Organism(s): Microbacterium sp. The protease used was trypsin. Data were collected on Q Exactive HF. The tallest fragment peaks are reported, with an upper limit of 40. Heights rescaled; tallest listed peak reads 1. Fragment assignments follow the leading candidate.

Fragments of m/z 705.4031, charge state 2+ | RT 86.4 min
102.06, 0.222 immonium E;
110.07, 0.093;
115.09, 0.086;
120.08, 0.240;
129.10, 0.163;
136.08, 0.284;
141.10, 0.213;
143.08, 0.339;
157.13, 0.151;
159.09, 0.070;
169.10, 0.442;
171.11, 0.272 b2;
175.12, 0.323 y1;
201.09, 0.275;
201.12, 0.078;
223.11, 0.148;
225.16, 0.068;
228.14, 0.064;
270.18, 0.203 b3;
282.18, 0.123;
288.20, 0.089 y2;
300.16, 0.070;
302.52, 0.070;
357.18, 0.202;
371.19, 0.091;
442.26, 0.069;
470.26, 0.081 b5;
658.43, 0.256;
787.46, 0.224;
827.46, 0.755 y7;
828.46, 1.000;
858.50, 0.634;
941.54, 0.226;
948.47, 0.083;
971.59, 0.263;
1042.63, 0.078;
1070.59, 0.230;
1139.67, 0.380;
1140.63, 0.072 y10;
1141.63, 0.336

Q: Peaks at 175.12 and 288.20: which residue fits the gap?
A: Delta = 113.08; match: leucine or isoleucine (L/I) (residue mass 113.08).

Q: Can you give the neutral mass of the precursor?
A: Evaluating 2 × (m/z − 1.00728) gives 1408.792 Da.

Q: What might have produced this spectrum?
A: IGVAEIPEALELR, probability 85%; alternatively LGVAEIPEALELR, probability 10%